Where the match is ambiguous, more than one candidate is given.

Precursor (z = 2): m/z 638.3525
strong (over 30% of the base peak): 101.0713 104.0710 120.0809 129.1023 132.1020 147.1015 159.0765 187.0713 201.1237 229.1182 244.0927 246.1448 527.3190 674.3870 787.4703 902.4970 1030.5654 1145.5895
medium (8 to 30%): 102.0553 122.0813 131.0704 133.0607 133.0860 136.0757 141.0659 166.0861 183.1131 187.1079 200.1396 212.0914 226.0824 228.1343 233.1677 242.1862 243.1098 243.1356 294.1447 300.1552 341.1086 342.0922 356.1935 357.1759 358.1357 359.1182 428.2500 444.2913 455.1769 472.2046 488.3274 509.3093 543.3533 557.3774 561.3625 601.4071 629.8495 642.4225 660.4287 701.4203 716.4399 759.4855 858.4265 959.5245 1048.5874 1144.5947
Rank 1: GELKVFIDQNL (prob. 99%)
PTMs: none; Formula: C58H94N14O18; Calculated monoisotopic mass: 1274.6871 Da; Protein: Transcription factor Dp-1 (TFDP1, Q14186); Order taken from the database: G1-E2
Fragment annotation: 132.1020 = y1, 246.1448 = y2, 187.0713 = b2, 300.1552 = b3, 428.2500 = b4, 527.3190 = b5, 674.3870 = b6, 787.4703 = b7, 902.4970 = b8, 1030.5654 = b9, 1144.5947 = b10, 228.1343 = y2-H2O, 229.1182 = y2-NH3, 356.1935 = y3-H2O, 357.1759 = y3-NH3, 472.2046 = y4-NH3, 959.5245 = y8-NH3, 509.3093 = b5-H2O, 159.0765 = a2, 242.1862 = internal LK, 243.1098 = internal QN, 243.1356 = internal EL, 244.0927 = internal DQ, 358.1357 = internal DQN, 101.0713 = Imm-Q, 102.0553 = Imm-E, 120.0809 = Imm-F

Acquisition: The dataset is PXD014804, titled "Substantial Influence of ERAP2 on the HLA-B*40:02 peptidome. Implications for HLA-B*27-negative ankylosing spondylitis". Origin (species): Homo sapiens. Experimental condition: strain: HMy2.C1R transfected with HLA-B*40:02; material: B lymphoblastoid cells; extract: HLA class I-bound peptides (W6/32 immunoaffinity, acid elution). Was there a digestion step? No, the peptides were measured without protease treatment. For these measurements the instrument was Q Exactive and fragmentation was done by HCD.